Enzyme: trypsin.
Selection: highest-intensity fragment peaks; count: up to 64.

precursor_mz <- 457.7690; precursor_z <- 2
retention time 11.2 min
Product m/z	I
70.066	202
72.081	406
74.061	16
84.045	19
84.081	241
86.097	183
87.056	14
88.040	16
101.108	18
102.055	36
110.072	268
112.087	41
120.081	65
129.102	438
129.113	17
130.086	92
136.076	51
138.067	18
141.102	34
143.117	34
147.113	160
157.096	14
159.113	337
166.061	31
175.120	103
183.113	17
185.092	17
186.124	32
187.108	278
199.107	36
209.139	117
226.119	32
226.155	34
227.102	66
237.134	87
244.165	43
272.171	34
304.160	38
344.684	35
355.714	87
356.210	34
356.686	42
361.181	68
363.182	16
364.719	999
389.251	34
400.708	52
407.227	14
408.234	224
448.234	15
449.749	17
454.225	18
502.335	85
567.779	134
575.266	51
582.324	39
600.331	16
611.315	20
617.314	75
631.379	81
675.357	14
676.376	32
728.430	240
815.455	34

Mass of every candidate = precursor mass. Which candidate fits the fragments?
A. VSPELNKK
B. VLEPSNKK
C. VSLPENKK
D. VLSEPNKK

Option: A; peptide: VSPELNKK.

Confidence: almost certain, 99%
Fragment ions: imm. P (70.066), imm. V (72.081), imm. E-H2O (84.045), imm. K-NH3 (84.081), imm. L/I (86.097), imm. N (87.056), imm. K (101.108), imm. E (102.055), y1-H2O (129.102), y1-NH3 (130.086), y1 (147.113), internal SP-CO (157.096), a2 (159.113), internal SP (185.092), b2 (187.108), internal PE-CO (199.107), internal PE (227.102), y6-H2O 2+ (355.714), y6 2+ (364.719), y3 (389.251), y7 2+ (408.234), y4 (502.335), internal PELNK (582.324), y5 (631.379), y6 (728.430), y7 (815.455)